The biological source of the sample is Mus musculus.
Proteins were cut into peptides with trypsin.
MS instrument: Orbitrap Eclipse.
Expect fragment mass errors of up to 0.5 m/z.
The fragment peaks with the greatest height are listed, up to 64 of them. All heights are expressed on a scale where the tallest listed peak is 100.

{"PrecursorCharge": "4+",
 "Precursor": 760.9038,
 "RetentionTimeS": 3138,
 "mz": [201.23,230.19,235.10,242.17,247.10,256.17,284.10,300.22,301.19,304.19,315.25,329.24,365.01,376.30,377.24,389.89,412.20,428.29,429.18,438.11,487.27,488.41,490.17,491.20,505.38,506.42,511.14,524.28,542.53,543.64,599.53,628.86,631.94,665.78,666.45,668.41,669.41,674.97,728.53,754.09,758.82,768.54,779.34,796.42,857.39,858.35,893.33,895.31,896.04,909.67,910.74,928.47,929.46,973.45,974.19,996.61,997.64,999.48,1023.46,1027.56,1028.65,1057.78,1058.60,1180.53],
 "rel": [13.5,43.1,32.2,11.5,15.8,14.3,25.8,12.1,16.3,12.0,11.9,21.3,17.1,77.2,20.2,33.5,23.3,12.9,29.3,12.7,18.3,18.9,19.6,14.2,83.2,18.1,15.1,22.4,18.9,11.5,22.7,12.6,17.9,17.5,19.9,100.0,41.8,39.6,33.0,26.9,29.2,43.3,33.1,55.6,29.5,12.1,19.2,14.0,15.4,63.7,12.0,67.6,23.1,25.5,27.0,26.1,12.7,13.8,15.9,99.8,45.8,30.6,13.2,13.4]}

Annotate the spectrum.
376.30 y1 +K(tmt), 505.38 y2 +E, 668.41 y3 +Y, 796.42 y4 +Q, 996.61 y6 +SL, 754.09 y10^2, 329.24 b1 +(tmt)-V, 428.29 b2 +V, 599.53 b4 +NG, 728.53 b5 +E, 857.39 b6 +E, 928.47 b7 +A, 1027.56 b8 +V, 674.97 b11^2 +PHS, 973.45 b15^2, 524.28 b3-H2O, 301.19 a1, 909.67 b14^2 or y5, 377.24 y1+i, 506.42 y2+i, 669.41 y3+i, 858.35 b6+i, 929.46 b7+i, 997.64 y6+i, 1028.65 b8+i

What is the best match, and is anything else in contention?
- (tmt)-VVNGEEAVPHSWPWQVSLQYEK(tmt)	0.99

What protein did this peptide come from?
Chymotrypsin-like elastase family member 3B (Cela3b, Q9CQ52), residues 28 to 49.

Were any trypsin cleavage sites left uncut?
No, none.

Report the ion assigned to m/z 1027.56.
It is b8 at m/z 1027.56: the first 8 residues (VVNGEEAV), charge 1+.

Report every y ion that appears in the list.
y1, y2, y3, y4, y6 and y10.